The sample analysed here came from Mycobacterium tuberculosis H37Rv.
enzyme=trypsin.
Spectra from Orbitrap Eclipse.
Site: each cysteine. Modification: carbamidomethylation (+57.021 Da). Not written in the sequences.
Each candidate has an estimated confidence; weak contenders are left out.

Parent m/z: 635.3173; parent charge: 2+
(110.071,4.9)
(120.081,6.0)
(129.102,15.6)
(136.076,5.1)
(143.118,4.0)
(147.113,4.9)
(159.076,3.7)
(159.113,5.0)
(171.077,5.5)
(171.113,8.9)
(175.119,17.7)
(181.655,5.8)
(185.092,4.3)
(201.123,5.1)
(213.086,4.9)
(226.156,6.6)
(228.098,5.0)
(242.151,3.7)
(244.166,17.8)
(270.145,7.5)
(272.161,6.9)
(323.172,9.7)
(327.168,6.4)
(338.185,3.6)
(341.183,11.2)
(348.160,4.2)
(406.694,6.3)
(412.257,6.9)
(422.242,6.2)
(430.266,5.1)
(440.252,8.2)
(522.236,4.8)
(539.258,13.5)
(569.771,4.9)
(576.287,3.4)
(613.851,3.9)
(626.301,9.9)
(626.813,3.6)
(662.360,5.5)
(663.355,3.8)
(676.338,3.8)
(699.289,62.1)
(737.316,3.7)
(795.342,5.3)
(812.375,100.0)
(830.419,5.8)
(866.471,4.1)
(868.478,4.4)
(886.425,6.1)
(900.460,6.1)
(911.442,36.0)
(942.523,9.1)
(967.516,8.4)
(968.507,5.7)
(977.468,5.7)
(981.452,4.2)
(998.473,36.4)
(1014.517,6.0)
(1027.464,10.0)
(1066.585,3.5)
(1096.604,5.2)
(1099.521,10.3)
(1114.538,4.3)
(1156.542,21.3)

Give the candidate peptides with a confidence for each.
LGTSVLCNSYR, confident

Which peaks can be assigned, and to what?
imm Y at 136.076; a2 at 143.118; int(GT) at 159.076; b2 at 171.113; y1 at 175.119; a3 at 244.166; b3 at 272.161; y2 at 338.185; b4-H2O at 341.183; y6^2 at 406.694; b5-H2O at 440.252; y4-NH3 at 522.236; y4 at 539.258; y10-H2O^2 at 569.771; y5 at 699.289; y6-NH3 at 795.342; y6 at 812.375; y7 at 911.442; y8-NH3 at 981.452; y8 at 998.473; y9 at 1099.521; y10 at 1156.542